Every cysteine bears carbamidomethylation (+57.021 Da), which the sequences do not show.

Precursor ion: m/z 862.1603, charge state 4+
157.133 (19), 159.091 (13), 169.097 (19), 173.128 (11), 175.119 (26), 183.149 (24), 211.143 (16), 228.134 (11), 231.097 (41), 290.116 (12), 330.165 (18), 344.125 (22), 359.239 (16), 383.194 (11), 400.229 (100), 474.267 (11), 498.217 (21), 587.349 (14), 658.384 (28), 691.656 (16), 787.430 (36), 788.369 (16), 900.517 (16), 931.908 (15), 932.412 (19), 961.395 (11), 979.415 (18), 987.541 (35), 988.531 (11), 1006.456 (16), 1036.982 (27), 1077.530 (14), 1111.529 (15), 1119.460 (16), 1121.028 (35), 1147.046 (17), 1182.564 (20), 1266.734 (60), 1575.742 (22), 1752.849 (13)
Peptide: QSPMDVTYGILPAPIGDDPEHWLNHFDPQR (very likely, 90%)
Mods: none; Chemical formula: C155H225N41O47S; Calculated mass: 3444.6197 Da; Explained intensity: 44%; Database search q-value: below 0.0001; Protein: Uncharacterized protein (HW564_12380, A0A850LIW0); Precursor neutral mass: 3444.612 Da
Fragment matches:
ion	m/z
y(1)	175.119
y(3)	400.229
y(12)	1575.742
y(12)²⁺	788.369
y(15)²⁺	931.908
y(17)²⁺	1036.982
y(17)³⁺	691.656
y(19)²⁺	1121.028
y(28)³⁺	1077.530
b(9)	979.415
b(9)-H2O	961.395
int. PMD	344.125
int. PIGD	383.194
int. PIGDD	498.217
imm W	159.091
y(15)²⁺ 13C	932.412

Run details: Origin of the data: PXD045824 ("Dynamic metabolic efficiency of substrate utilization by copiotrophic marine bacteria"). The study's record names Alteromonas macleodii and Ruegeria pomeroyi DSS-3. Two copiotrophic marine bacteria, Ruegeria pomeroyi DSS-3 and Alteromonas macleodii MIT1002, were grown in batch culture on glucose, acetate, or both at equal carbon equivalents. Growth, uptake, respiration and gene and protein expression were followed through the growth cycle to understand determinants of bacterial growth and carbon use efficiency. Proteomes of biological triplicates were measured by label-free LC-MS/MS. Digested with trypsin. Instrument of acquisition: Orbitrap Fusion.